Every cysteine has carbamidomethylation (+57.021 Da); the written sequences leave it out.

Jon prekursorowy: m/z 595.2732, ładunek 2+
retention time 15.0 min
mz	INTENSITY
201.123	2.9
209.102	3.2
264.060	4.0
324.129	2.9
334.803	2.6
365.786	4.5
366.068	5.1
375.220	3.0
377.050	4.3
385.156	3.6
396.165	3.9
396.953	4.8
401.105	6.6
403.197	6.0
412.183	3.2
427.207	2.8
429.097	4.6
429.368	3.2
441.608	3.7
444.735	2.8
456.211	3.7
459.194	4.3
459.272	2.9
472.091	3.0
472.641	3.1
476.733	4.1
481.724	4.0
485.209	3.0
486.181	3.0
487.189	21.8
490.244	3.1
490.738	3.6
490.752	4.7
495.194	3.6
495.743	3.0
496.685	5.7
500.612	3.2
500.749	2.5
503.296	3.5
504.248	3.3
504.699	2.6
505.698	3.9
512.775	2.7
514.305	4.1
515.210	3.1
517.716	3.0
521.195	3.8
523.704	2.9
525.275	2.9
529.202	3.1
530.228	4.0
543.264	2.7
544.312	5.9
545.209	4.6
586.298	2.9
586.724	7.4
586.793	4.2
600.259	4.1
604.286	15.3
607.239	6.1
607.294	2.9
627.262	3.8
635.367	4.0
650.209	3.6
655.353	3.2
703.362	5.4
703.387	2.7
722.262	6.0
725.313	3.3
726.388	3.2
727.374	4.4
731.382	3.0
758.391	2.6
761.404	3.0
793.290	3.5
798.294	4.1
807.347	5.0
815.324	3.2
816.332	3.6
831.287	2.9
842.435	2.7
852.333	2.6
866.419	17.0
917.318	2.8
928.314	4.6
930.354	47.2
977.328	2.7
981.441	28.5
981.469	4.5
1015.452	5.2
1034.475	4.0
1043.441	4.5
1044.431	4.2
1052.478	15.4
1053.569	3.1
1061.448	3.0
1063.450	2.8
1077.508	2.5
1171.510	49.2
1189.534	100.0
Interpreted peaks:
* 209.102 = b2
* 324.129 = b3
* 375.220 = y3
* 459.194 = a4
* 487.189 = b4
* 490.244 = y4
* 604.286 = y5
* 703.362 = y6
* 798.294 = b7-NH3
* 815.324 = b7
* 866.419 = y7
* 930.354 = b8
* 981.441 = y8
* 1034.475 = y9-H2O
* 1043.441 = b9
* 1052.478 = y9
* 1189.534 = parent
Possible identities:
- HADYVNDDLK [0.99]
Molecular formula: C51H76N14O19
Bonds covered: 9 of 9
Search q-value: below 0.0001
Taxon: Bos taurus
Order taken from the database: none

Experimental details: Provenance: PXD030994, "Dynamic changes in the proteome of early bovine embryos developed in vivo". Species: Bos taurus. Conditions of this sample: strain: Holstein (donor dams); material: pooled embryos; setting: developed in vivo; time: 8-12 cell stage. The protease used was trypsin. The instrument was timsTOF Pro.